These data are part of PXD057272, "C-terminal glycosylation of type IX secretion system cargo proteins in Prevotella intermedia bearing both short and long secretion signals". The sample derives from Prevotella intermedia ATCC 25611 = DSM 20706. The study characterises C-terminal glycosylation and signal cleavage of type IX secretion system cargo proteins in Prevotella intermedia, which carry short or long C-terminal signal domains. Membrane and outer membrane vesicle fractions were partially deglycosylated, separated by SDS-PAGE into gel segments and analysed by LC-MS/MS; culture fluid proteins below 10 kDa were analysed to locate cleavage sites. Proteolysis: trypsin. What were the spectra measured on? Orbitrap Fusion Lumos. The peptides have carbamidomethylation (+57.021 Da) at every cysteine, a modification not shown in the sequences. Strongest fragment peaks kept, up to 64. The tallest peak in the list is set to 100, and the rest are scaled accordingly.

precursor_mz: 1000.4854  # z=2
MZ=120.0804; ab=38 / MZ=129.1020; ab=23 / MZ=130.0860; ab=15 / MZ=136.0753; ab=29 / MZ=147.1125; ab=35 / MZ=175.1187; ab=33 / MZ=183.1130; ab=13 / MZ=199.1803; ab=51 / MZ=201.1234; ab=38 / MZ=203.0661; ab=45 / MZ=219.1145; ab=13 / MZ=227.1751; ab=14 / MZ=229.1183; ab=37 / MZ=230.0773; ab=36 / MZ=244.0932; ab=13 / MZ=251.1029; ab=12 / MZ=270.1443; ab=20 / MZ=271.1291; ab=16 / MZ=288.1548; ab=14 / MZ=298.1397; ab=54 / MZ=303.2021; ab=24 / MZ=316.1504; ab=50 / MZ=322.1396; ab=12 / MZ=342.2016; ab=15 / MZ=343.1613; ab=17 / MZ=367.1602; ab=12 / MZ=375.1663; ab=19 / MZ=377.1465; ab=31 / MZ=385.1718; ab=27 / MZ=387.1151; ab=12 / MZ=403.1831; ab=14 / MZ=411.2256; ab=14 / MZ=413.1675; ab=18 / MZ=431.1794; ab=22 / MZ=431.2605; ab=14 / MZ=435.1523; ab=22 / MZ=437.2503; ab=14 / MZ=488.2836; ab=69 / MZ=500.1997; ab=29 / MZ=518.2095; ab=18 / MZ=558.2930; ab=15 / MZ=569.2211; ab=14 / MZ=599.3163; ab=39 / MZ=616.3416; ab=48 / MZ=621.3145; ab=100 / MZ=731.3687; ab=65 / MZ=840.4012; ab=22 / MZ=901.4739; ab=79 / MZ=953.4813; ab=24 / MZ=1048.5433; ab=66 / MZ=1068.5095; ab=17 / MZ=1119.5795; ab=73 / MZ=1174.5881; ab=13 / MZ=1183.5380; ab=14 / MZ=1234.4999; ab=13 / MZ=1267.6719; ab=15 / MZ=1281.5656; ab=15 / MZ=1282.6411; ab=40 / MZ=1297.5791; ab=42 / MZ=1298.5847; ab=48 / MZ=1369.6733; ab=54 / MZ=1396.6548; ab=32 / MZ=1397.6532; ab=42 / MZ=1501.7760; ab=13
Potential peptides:
- SDIDSLSYAFGIDQGQGVK: 99%
Mods: none
Molecular formula: C87H134N22O32
Monoisotopic mass: 1998.9535 Da
Explained intensity: 58%
Backbone bonds with an ion: 15 of 18
Order not fixed by the main ion series: S1-D2, G11-I12, G17-V18
Fragment ions:
m/z 120.0804: Imm-F
m/z 129.1020: y1-H2O+
m/z 130.0860: y1-NH3+
m/z 136.0753: Imm-Y
m/z 147.1125: y1+
m/z 183.1130: SL-H2O internal
m/z 201.1234: SL internal
m/z 203.0661: b2+
m/z 219.1145: AF internal
m/z 229.1183: DI internal
m/z 244.0932: DQ internal
m/z 251.1029: SY internal
m/z 288.1548: a3+
m/z 298.1397: b3-H2O+
m/z 303.2021: y3+
m/z 316.1504: b3+
m/z 322.1396: SYA internal
m/z 403.1831: a4+
m/z 413.1675: b4-H2O+
m/z 431.1794: b4+
m/z 431.2605: y4+
m/z 488.2836: y5+
m/z 500.1997: b5-H2O+
m/z 518.2095: b5+
m/z 599.3163: y6-NH3+
m/z 616.3416: y6+
m/z 731.3687: y7+
m/z 901.4739: y9+
m/z 1048.5433: y10+
m/z 1119.5795: y11+
m/z 1282.6411: y12+
m/z 1369.6733: y13+